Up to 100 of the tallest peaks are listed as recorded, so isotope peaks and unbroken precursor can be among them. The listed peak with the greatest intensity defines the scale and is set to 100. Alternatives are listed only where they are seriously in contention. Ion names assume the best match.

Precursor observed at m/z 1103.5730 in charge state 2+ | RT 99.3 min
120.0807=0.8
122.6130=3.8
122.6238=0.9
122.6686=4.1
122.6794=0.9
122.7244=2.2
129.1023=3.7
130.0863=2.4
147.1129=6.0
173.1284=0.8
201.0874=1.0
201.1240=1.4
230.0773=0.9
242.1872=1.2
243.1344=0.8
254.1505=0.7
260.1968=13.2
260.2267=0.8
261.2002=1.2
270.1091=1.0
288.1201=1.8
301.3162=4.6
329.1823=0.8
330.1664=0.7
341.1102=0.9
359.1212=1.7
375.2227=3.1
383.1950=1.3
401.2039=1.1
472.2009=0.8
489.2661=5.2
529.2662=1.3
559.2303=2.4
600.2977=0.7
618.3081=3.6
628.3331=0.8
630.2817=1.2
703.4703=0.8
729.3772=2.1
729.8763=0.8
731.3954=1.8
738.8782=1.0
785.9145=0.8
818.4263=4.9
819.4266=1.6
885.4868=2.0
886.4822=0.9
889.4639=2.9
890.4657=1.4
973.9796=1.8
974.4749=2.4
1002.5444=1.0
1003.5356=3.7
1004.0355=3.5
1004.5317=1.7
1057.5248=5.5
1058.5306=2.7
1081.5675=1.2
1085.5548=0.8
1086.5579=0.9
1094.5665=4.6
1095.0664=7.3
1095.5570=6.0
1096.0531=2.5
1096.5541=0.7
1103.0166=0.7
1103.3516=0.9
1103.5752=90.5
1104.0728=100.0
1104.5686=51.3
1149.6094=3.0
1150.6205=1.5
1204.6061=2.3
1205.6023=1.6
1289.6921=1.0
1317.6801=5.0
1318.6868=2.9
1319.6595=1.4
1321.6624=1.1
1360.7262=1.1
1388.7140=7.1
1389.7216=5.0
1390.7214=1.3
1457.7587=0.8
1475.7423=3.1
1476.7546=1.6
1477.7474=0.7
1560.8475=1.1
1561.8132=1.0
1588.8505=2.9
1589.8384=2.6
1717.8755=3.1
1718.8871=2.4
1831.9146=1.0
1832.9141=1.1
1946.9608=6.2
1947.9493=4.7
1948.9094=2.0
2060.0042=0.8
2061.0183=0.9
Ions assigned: imm. F (120.0807), y1-H2O (129.1023), y1-NH3 (130.0863), y1 (147.1129), int(SL-CO) (173.1284), b2 (201.0874), int(SL) (201.1240), int(ND) (230.0773), y2-H2O (242.1872), int(LE) (243.1344), y2 (260.1968), y2 iso1 (261.2002), b3-H2O (270.1091), b3 (288.1201), int(SLQ) (329.1823), int(ESL) (330.1664), int(END-H2O) (341.1102), int(END) (359.1212), y3 (375.2227), b4-H2O (383.1950), b4 (401.2039), int(LEND) (472.2009), y4 (489.2661), b5 (529.2662), y5-H2O (600.2977), y5 (618.3081), b6 (628.3331), b7 (729.3772), y6 (731.3954), b15-H2O 2+ (785.9145), y7 (818.4263), y7 iso1 (819.4266), b8 (885.4868), b8 iso1 (886.4822), y8 (889.4639), y8 iso1 (890.4657), b18 2+ (973.9796), b18 2+ iso1 (974.4749), y9 (1002.5444), y18 2+ (1003.5356), y18 2+ iso1 (1004.0355), y18 2+ iso2 (1004.5317), b10 (1057.5248), b10 iso1 (1058.5306), precursor-H2O 2+ (1094.5665), precursor-NH3 2+ (1095.0664), precursor 2+ (1103.5752), precursor 2+ iso1 (1104.0728), precursor 2+ iso2 (1104.5686), y10 (1149.6094), y10 iso1 (1150.6205), b11 (1204.6061), b11 iso1 (1205.6023), a12 (1289.6921), b12 (1317.6801), b12 iso1 (1318.6868), y12 (1321.6624), a13 (1360.7262), b13 (1388.7140), b13 iso1 (1389.7216), b13 iso2 (1390.7214), b14-H2O (1457.7587), b14 (1475.7423), b14 iso1 (1476.7546), b14 iso2 (1477.7474), a15 (1560.8475), y14-NH3 (1561.8132), b15 (1588.8505), b16 (1717.8755), b16 iso1 (1718.8871), b17 (1831.9146), b17 iso1 (1832.9141), b18 (1946.9608), b18 iso1 (1947.9493), b19 (2060.0042), b19 iso1 (2061.0183)
Best match: AESLQVTRGDFLASLENDIK
Confidence: secure
Alternative assignments: n/a
Calculated mass: 2205.1277 Da
Error: +1.7 ppm
Explained intensity: 91%
Cleavages seen: 17 of 19
Protein match: Vesicle-fusing ATPase (Nsf, P46460)
Residues: 470-489
Species: Mus musculus
Measured neutral mass: 2205.131 Da
Residues whose order the peaks leave open: A1-E2, G9-D10

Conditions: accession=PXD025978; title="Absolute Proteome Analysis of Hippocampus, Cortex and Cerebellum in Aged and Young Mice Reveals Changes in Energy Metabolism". The biological material was derived from Mus musculus. The sample: strain: C57BL/10J; extract: SDS lysate, MED FASP LysC and trypsin digest. The proteins had been digested by trypsin. Mass spectrometer Q Exactive HF, fragmentation HCD.